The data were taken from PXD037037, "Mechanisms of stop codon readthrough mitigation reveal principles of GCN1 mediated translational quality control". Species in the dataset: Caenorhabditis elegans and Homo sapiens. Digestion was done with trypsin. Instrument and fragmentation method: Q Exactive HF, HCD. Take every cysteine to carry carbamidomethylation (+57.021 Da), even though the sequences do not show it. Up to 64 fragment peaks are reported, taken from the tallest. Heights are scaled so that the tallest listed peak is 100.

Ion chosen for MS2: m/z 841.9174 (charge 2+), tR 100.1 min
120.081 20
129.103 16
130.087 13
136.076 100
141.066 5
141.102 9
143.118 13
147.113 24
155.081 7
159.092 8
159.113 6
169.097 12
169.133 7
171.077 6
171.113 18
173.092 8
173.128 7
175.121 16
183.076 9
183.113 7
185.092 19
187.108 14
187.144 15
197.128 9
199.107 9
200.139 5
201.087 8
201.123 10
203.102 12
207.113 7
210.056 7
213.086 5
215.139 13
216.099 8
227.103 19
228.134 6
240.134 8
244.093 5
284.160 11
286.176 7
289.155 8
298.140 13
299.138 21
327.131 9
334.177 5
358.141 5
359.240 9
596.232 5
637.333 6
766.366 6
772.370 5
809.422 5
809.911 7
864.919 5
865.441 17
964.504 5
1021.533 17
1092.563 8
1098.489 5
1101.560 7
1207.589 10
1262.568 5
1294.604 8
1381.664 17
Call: TTVSSDAGVVEYDLAR (99%)
Chemical formula: C71H115N19O28
Monoisotopic mass: 1681.8159 Da
Precursor error: +2.6 ppm
Backbone bonds with an ion: 12 of 15
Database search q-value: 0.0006
Precursor neutral mass: 1681.820 Da
Identified fragments:
| m/z | ion |
|---|---|
| 175.12 | y1 +R |
| 359.24 | y3 +LA |
| 637.33 | y5 +YD |
| 766.37 | y6 +E |
| 865.44 | y7 +V |
| 964.50 | y8 +V |
| 1021.53 | y9 +G |
| 1092.56 | y10 +A |
| 1207.59 | y11 +D |
| 1294.60 | y12 +S |
| 1381.66 | y13 +S |
| 203.10 | b2 +TT |
| 185.09 | b2-H2O |
| 284.16 | b3-H2O |
| 228.13 | internal AGV |
| 244.09 | internal DAG |
| 136.08 | immonium Y |